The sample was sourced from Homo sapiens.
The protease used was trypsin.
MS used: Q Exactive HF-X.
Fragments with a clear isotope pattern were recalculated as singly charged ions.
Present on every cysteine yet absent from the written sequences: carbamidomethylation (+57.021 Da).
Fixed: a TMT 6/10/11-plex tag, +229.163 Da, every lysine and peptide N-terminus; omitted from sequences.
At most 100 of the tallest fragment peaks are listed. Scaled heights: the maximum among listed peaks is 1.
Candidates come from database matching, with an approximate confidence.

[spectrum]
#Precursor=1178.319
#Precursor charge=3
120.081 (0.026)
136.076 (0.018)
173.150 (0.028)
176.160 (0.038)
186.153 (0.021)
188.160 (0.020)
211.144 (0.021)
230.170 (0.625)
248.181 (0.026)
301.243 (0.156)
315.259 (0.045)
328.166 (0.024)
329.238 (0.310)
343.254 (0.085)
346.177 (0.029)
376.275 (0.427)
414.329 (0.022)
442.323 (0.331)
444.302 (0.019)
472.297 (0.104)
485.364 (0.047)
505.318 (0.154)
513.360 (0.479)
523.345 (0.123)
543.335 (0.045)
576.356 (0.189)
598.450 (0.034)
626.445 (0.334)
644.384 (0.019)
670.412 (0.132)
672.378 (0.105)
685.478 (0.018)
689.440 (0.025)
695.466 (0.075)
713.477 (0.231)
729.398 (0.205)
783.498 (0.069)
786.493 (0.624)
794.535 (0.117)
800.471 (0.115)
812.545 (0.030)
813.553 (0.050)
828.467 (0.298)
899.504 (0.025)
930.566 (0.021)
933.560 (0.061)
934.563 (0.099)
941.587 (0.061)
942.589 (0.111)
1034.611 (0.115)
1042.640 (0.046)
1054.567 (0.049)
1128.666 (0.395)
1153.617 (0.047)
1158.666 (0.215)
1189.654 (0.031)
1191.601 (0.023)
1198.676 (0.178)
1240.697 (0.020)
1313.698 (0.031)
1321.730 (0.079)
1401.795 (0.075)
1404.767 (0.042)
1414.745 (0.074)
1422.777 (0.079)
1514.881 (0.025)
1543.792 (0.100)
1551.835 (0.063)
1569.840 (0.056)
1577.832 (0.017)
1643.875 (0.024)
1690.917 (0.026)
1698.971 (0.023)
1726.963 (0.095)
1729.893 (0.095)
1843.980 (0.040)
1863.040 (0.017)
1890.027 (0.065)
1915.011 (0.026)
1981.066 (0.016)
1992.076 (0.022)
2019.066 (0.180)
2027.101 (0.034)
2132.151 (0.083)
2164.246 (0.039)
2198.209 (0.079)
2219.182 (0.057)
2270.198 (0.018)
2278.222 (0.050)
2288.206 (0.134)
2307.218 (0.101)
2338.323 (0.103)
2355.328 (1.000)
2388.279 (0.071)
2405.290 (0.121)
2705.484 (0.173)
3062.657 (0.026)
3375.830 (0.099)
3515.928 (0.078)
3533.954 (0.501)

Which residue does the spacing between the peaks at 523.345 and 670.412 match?
The distance between the peaks is 147.067, which fits the residue mass of phenylalanine (F), 147.068.

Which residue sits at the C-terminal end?
Lysine (K)

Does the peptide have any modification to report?
No, none to report.

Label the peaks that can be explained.
y_1: 376.275
y_2: 523.345
y_3: 670.412
y_4: 783.498
y_5: 930.566
y_7: 1128.666
y_10: 1401.795
y_11: 1514.881
y_14: 2164.246
y_19: 2705.484
b_1: 343.254
b_2: 472.297
b_3: 543.335
b_4: 672.378
b_5: 729.398
b_6: 828.467
b_8: 1054.567
b_12: 1726.963
b_13: 1890.027
b_14: 2019.066
b_15: 2132.151
b_16: 2219.182
b_18: 2405.290
y_21-NH3^2: 1422.777
b_17-H2O: 2288.206
a_1: 315.259
a_2: 444.302
a_4: 644.384
a_6: 800.471
a_12: 1698.971
internal PTF-H2O: 328.166
internal PTF: 346.177
internal PEVSEK: 899.504
immonium F: 120.081
immonium Y: 136.076
intact tag: 230.170

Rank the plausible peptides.
LEAEGVPEVSEKYEISSVPTFLFFK [near certain]

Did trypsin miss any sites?
The peptide has 1, after K12.

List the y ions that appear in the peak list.
y1, y2, y3, y4, y5, y7, y10, y11, y14 and y19.

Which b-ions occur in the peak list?
b1, b2, b3, b4, b5, b6, b8, b12, b13, b14, b15, b16 and b18.